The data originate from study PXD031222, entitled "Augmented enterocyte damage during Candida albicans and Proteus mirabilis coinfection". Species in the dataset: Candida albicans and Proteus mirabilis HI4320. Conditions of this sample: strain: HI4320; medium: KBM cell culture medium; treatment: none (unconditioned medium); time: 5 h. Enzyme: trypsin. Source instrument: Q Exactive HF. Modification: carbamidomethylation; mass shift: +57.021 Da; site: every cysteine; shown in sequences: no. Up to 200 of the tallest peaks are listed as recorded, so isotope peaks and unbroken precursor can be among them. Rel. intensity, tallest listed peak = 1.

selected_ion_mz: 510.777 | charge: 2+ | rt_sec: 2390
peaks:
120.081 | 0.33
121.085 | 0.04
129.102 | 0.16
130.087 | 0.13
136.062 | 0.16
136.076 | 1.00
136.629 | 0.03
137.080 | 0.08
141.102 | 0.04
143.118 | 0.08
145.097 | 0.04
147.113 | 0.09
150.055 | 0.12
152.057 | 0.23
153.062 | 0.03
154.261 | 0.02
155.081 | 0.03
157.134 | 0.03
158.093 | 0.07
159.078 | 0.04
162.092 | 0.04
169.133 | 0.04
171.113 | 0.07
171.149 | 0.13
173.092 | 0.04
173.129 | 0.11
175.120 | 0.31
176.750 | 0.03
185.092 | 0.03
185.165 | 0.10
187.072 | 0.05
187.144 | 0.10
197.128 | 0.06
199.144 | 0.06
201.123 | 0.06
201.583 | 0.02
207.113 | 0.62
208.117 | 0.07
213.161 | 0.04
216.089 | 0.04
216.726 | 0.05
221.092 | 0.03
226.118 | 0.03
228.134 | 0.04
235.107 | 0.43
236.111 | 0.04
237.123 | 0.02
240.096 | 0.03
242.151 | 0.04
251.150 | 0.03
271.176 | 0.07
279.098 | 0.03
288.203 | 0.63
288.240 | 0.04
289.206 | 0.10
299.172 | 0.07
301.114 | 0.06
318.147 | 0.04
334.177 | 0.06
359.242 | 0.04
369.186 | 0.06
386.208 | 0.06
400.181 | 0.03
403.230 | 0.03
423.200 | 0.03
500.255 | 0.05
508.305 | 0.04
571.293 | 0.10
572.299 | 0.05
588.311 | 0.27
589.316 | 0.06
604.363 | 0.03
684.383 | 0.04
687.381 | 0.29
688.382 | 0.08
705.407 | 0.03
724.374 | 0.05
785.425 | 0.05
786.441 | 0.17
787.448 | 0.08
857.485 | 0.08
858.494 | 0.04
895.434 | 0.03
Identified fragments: y1 (175.120); y2 (288.203); y3 (403.230); y5 (588.311); y6 (687.381); y7 (786.441); y8 (857.485); b2 (235.107); b3 (334.177); y1-NH3 (158.093); y2-NH3 (271.176); y3-NH3 (386.208); y4-NH3 (500.255); y5-NH3 (571.293); a2 (207.113); internal-AV-CO (143.118); internal-AV (171.113); internal-VV-CO (171.149); internal-VV (199.144); internal-AND (301.114); internal-VAND (400.181); immonium Y (136.076); immonium Y M+1 (137.080); a2 M+1 (208.117); b2 M+1 (236.111); y2 M+1 (289.206); y5-NH3 M+1 (572.299); y5 M+1 (589.316); y6 M+1 (688.382); y7 M+1 (787.448); y8 M+1 (858.494)
Match: YAVVANDIR, near certain, 99%
Monoisotopic mass: 1019.5400 Da
Bonds covered: 7 of 8
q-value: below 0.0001
Protein match: DNA protection during starvation protein (dps, B4ESX1)
Protein positions: 125-133
Species: Proteus mirabilis
Order taken from the database: A5-N6